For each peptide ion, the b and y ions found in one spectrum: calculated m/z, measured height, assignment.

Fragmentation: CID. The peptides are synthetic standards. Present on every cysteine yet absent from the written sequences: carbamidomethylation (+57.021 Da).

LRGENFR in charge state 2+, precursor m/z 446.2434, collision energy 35
> 175.119 <17> "y1"
> 270.192 <16> "b2"
> 283.140 <1> "y4++"
> 285.653 <1> "b5++"
> 322.187 <7> "y2"
> 327.214 <3> "b3"
> 359.188 <2> "b6++"
> 389.701 <15> "y6++"
> 436.230 <35> "y3"
> 456.257 <25> "b4"
> 565.273 <5> "y4"
> 570.299 <23> "b5"
> 622.294 <100> "y5"
> 717.368 <34> "b6"
> 778.395 <1> "y6"

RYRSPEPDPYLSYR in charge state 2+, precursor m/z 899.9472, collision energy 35
> 320.172 <1> "b2"
> 338.182 <1> "y2"
> 425.214 <1> "y3"
> 457.224 <1> "y7++"
> 476.273 <2> "b3"
> 501.244 <3> "b8++"
> 538.298 <1> "y4"
> 549.770 <1> "b9++"
> 563.305 <1> "b4"
> 618.798 <1> "y10++"
> 631.302 <1> "b10++"
> 660.358 <1> "b5"
> 662.314 <1> "y11++"
> 701.362 <1> "y5"
> 740.365 <2> "y12++"
> 789.400 <7> "b6"
> 798.414 <100> "y6"
> 821.897 <25> "y13++"
> 886.453 <1> "b7"
> 913.441 <1> "y7"
> 1001.480 <56> "b8"
> 1010.494 <7> "y8"
> 1098.533 <1> "b9"
> 1139.537 <1> "y9"
> 1236.589 <1> "y10"
> 1261.596 <1> "b10"
> 1323.622 <2> "y11"
> 1374.680 <1> "b11"
> 1479.723 <1> "y12"
> 1624.775 <1> "b13"
> 1642.786 <1> "y13"

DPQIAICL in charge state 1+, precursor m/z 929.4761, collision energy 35
> 292.133 <1> "y2"
> 341.146 <3> "b3"
> 405.217 <1> "y3"
> 454.230 <11> "b4"
> 476.254 <1> "y4"
> 525.267 <43> "b5"
> 589.338 <3> "y5"
> 638.351 <100> "b6"
> 717.396 <3> "y6"
> 798.381 <43> "b7"
> 814.449 <2> "y7"

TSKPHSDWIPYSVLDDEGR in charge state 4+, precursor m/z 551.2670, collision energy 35
> 159.095 <1> "b3++"
> 175.119 <3> "y1"
> 181.095 <1> "y3++"
> 184.436 <1> "b5+++"
> 189.087 <1> "b2"
> 207.621 <1> "b4++"
> 213.447 <2> "b6+++"
> 232.140 <4> "y2"
> 276.150 <4> "b5++"
> 296.122 <2> "y5++"
> 317.182 <1> "b3"
> 319.666 <1> "b6++"
> 351.510 <1> "b9+++"
> 352.664 <33> "y6++"
> 361.183 <6> "y3"
> 377.180 <1> "b7++"
> 383.861 <2> "b10+++"
> 402.198 <12> "y7++"
> 414.235 <3> "b4"
> 438.216 <8> "b11+++"
> 445.714 <7> "y8++"
> 467.226 <10> "b12+++"
> 470.220 <3> "b8++"
> 476.210 <23> "y4"
> 500.249 <19> "b13+++"
> 526.762 <7> "b9++"
> 527.246 <7> "y9++"
> 575.288 <5> "b10++"
> 575.772 <5> "y10++"
> 576.286 <12> "b15+++"
> 591.237 <99> "y5"
> 614.628 <3> "b16+++"
> 629.295 <1> "y16+++"
> 632.314 <1> "y11++"
> 638.326 <1> "b6"
> 656.820 <10> "b11++"
> 657.643 <13> "b17+++"
> 676.650 <2> "b18+++"
> 700.336 <38> "b12++"
> 704.321 <43> "y6"
> 725.354 <1> "y12++"
> 749.870 <100> "b13++"
> 753.353 <3> "b7"
> 803.389 <3> "y7"
> 806.412 <4> "b14++"
> 826.384 <4> "y14++"
> 890.421 <4> "y8"
> 894.913 <1> "y15++"
> 921.439 <1> "b16++"
> 939.432 <1> "b8"
> 943.439 <1> "y16++"
> 1007.487 <1> "y17++"
> 1014.471 <1> "b18++"
> 1052.516 <1> "b9"
> 1053.485 <1> "y9"
> 1149.569 <1> "b10"

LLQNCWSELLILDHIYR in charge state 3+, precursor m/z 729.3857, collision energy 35
> 226.137 <1> "y3++"
> 227.175 <6> "b2"
> 294.666 <2> "y4++"
> 338.182 <1> "y2"
> 352.180 <1> "y5++"
> 355.234 <7> "b3"
> 408.722 <2> "y6++"
> 451.266 <2> "y3"
> 465.264 <2> "y7++"
> 469.277 <3> "b4"
> 521.806 <5> "y8++"
> 578.348 <2> "y9++"
> 588.325 <5> "y4"
> 629.308 <5> "b5"
> 642.869 <9> "y10++"
> 686.385 <22> "y11++"
> 703.352 <6> "y5"
> 779.425 <32> "y12++"
> 815.387 <1> "b6"
> 816.436 <8> "y6"
> 859.440 <21> "y13++"
> 868.445 <2> "b14++"
> 902.419 <2> "b7"
> 916.462 <91> "y14++"
> 924.987 <2> "b15++"
> 929.520 <5> "y7"
> 980.491 <100> "y15++"
> 1006.519 <5> "b16++"
> 1031.462 <3> "b8"
> 1037.033 <7> "y16++"
> 1042.604 <8> "y8"
> 1144.546 <3> "b9"
> 1155.688 <1> "y9"
> 1257.630 <2> "b10"
> 1284.731 <1> "y10"
> 1370.714 <1> "b11"
> 1371.763 <1> "y11"
> 1557.842 <1> "y12"
> 1598.825 <1> "b13"

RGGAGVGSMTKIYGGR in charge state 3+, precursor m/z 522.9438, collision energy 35
> 175.119 <2> "y1"
> 214.130 <1> "b2"
> 232.140 <1> "y2"
> 249.643 <2> "b6++"
> 271.151 <1> "b3"
> 278.154 <1> "b7++"
> 283.158 <2> "y5++"
> 289.162 <13> "y3"
> 321.670 <3> "b8++"
> 342.188 <1> "b4"
> 347.206 <9> "y6++"
> 387.190 <1> "b9++"
> 397.730 <11> "y7++"
> 399.210 <7> "b5"
> 437.714 <8> "b10++"
> 452.225 <81> "y4"
> 463.250 <3> "y8++"
> 498.278 <14> "b6"
> 506.766 <8> "y9++"
> 535.277 <4> "y10++"
> 555.300 <12> "b7"
> 558.303 <36> "b12++"
> 565.309 <100> "y5"
> 584.811 <1> "y11++"
> 613.322 <1> "y12++"
> 639.835 <7> "b13++"
> 642.332 <24> "b8"
> 648.840 <1> "y13++"
> 668.346 <1> "b14++"
> 677.351 <1> "y14++"
> 693.404 <30> "y6"
> 696.856 <2> "b15++"
> 705.862 <10> "y15++"
> 773.372 <33> "b9"
> 794.452 <23> "y7"
> 874.420 <31> "b10"
> 925.492 <3> "y8"
> 1002.515 <6> "b11"
> 1012.524 <1> "y9"
> 1069.546 <2> "y10"
> 1115.599 <1> "b12"
> 1168.614 <1> "y11"

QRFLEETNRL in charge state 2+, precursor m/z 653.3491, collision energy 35
> 285.167 <6> "b2"
> 288.203 <1> "y2"
> 316.672 <1> "y5++"
> 381.193 <1> "y6++"
> 402.206 <2> "b6++"
> 402.246 <2> "y3"
> 432.235 <2> "b3"
> 503.294 <24> "y4"
> 511.269 <2> "y8++"
> 545.319 <5> "b4"
> 587.802 <100> "b9++"
> 589.320 <16> "y9++"
> 632.336 <32> "y5"
> 674.362 <22> "b5"
> 761.379 <9> "y6"
> 803.405 <18> "b6"
> 874.463 <7> "y7"
> 904.452 <4> "b7"
> 1018.495 <4> "b8"
> 1021.531 <23> "y8"
> 1174.596 <1> "b9"
> 1177.632 <1> "y9"

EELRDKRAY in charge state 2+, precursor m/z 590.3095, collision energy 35
> 182.081 <1> "y1"
> 253.118 <2> "y2"
> 259.092 <1> "b2"
> 269.161 <1> "y4++"
> 322.156 <1> "b5++"
> 372.177 <1> "b3"
> 386.203 <1> "b6++"
> 404.725 <1> "y6++"
> 409.219 <3> "y3"
> 461.267 <67> "y7++"
> 464.254 <7> "b7++"
> 499.773 <9> "b8++"
> 525.788 <15> "y8++"
> 528.278 <3> "b4"
> 537.314 <100> "y4"
> 643.305 <84> "b5"
> 652.341 <5> "y5"
> 771.400 <1> "b6"
> 808.442 <1> "y6"